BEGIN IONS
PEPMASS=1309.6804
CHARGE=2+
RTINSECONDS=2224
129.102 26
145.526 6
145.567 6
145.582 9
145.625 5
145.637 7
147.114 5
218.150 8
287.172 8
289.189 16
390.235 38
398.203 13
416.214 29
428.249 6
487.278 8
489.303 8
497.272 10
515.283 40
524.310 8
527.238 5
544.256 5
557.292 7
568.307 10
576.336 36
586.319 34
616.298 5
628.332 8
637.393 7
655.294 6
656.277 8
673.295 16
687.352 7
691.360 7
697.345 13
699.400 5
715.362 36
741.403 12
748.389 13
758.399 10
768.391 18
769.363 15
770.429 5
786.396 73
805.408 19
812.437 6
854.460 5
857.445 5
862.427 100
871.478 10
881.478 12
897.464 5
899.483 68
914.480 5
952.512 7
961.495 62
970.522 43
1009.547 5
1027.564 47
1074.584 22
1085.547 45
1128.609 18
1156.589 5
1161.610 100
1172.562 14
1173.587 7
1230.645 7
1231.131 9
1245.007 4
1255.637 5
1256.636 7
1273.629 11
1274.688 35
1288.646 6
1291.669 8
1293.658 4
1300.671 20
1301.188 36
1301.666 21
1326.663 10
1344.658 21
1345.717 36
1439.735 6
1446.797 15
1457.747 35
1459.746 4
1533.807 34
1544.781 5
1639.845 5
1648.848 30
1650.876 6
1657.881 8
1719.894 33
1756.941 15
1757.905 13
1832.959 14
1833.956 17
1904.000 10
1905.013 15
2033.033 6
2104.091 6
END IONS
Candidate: GTKEVAEALADSTAISIVGGGDSVTAAK (99%)
PTMs: none; Bonds covered: 26 of 27; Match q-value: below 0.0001; Source protein: Phosphoglycerate kinase (pgk, B2UKW8); Protein's organism: Akkermansia muciniphila; Precursor neutral mass: 2617.346 Da; Stretches of unproven order: G1-T2
Marked peaks:
129.10 y1-H2O
147.11 y1
218.15 y2
287.17 b3
289.19 y3
390.24 y4
398.20 b4-H2O
416.21 b4
428.25 int KEVA
489.30 y5
497.27 b5-H2O
515.28 b5
568.31 b6-H2O
576.34 y6
586.32 b6
691.36 y7
697.35 b7-H2O
715.36 b7
748.39 y8
758.40 y17-H2O²⁺
768.39 b8-H2O
786.40 b8
805.41 y9
862.43 y10
881.48 b9-H2O
899.48 b9
952.51 y21²⁺
961.50 y11
970.52 b10
1074.58 y12
1085.55 b11
1156.59 b25-H2O²⁺
1161.61 y13
1230.65 y26²⁺
1273.63 b13
1274.69 y14
1300.67 p-H2O²⁺
1326.66 b14-H2O
1344.66 b14
1345.72 y15
1439.74 b15-H2O
1446.80 y16
1457.75 b15
1533.81 y17
1544.78 b16
1639.85 b17-H2O
1648.85 y18
1657.88 b17
1719.89 y19
1756.94 b18
1832.96 y20
1833.96 y20+i
1904.00 y21
1905.01 y21+i
2033.03 y22
2104.09 y23

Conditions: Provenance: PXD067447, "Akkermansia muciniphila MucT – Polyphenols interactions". Sample origin: Akkermansia muciniphila ATCC BAA-835. The enzyme used for digestion was trypsin. These are HCD spectra acquired on Orbitrap Exploris 480.